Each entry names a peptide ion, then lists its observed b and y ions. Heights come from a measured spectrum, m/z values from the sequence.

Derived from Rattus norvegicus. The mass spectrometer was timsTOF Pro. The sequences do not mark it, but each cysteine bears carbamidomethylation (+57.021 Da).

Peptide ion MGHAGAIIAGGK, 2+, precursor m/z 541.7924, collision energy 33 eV
757.457,10000 y9
686.420,9541 y8
397.165,6416 b4
638.308,5732 b7
326.128,5566 b3
525.224,5059 b6
332.193,3889 y4
629.398,3608 y7
445.277,3203 y5
454.187,2922 b5
751.392,2224 b8
261.156,2122 y3
951.537,2109 y11
204.134,1614 y2
558.361,1334 y6
894.516,1283 y10
879.451,1068 b10
822.429,775 b9
936.472,546 b11

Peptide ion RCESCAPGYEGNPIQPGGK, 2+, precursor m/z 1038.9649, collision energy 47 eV
486.267,10000 y5
358.208,7744 y4
764.281,6177 b6
1591.663,5688 b14
696.404,3235 y7
1081.419,883 b9

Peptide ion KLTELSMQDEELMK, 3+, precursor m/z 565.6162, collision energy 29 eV
672.393,10000 b6
892.408,9111 y7
446.708,7959 y7++
293.184,6387 b5++
649.323,4712 y5
512.228,4397 y8++
472.277,3821 b4
764.349,3665 y6
803.433,3142 b7
585.361,2932 b5
278.153,2095 y2
1023.449,1204 y8
931.492,1047 b8

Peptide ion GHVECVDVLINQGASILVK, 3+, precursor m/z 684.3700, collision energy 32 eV
797.325,10000 b7
521.816,8960 y10++
682.298,7710 b6
896.393,7397 b8
399.166,7188 b7++
687.440,6562 y7
929.541,6250 y9
815.499,5835 y8
559.381,5522 y5
682.835,5000 b12++
294.156,4895 b3
1122.561,4895 b10
1009.477,4792 b9
423.199,4480 b4
1042.625,1146 y10

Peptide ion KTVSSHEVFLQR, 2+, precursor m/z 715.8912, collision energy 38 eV
769.384,10000 b7
791.441,8296 y6
1102.564,7446 y9
662.398,7236 y5
1015.532,6807 y8
329.218,6172 b3
563.330,5532 y4
868.452,5000 b8
928.500,5000 y7
1015.521,4043 b9
1128.605,2874 b10
1201.632,2554 y10
1302.680,958 y11

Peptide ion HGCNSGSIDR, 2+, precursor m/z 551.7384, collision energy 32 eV
965.411,10000 y9
547.283,7939 y5
748.358,5688 y7
700.247,4275 b7
355.118,3779 b3
813.331,3511 b8
490.262,2825 y4
928.358,2671 b9
469.161,2405 b4
290.146,1985 y2
634.315,1755 y6
908.389,1755 y8
613.215,840 b6